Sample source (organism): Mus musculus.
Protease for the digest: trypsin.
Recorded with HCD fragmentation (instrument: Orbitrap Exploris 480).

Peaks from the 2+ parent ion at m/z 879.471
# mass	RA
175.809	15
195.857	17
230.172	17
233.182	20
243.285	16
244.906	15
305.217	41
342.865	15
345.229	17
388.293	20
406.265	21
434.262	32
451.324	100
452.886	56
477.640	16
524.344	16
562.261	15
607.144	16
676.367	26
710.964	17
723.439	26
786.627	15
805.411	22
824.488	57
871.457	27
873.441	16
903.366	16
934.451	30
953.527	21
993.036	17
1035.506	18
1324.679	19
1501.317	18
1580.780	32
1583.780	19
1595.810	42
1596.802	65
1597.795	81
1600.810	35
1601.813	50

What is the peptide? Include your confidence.
(tmtpro)-ENQEETGNTK(tmtpro) (prob. 99%)

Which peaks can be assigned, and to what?
y1 451.324, y4 723.439, y5 824.488, y6 953.527, y9 1324.679, b1 434.262, b3 676.367, b4 805.411, b5 934.451, b6 1035.506, a1 406.265, tag ion 305.217

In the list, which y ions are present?
y1, y4, y5, y6 and y9.

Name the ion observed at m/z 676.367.
Identity of m/z 676.367: b3 - the first 3 residues (ENQ), charge 1+.

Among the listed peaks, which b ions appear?
b1, b3, b4, b5 and b6.